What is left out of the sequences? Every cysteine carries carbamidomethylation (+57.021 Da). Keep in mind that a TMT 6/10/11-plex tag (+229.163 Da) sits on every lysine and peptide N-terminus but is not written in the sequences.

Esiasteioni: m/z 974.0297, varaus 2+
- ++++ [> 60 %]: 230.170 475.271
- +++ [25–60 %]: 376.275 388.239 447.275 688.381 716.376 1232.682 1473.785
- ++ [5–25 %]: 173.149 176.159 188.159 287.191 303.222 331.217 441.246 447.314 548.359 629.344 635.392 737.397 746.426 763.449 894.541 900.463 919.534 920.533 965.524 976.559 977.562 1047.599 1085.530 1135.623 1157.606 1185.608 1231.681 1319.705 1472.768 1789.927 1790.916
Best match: TGSPGSPSAGGVQSTAK (0.99)
Mods: only the fixed ones; Formula: C76[13C]8H141N21[15N]2O29; Theoretical neutral mass: 1946.0475 Da; Precursor mass error: -1.3 ppm; Share of listed intensity explained: 73%; Protein: Cytoplasmic dynein 1 light intermediate chain 2 (Dync1li2, Q6PDL0); Location: 441-457; Observed mass: 1946.045 Da
What each peak is: {"tag ion": 230.170, "a1": 303.222, "b1": 331.217, "y1": 376.275, "b2": 388.239, "a3": 447.275, "y2": 447.314, "b3": 475.271, "y3": 548.359, "b5": 629.344, "y4": 635.392, "a6": 688.381, "b6": 716.376, "y5-17": 746.426, "y5": 763.449, "b8": 900.463, "y7": 919.534, "prec-17^2": 965.524, "y8": 976.559, "y8 M+1": 977.562, "y9": 1047.599, "y11": 1231.681}

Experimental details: The study covers Homo sapiens and Mus musculus. Sample details: method: TMT isobaric labelling, high pH reversed-phase fractionation, nanoLC-MS/MS DDA; fraction: fraction 10. Cleavage enzyme: trypsin. The technique used to fragment the peptides was HCD.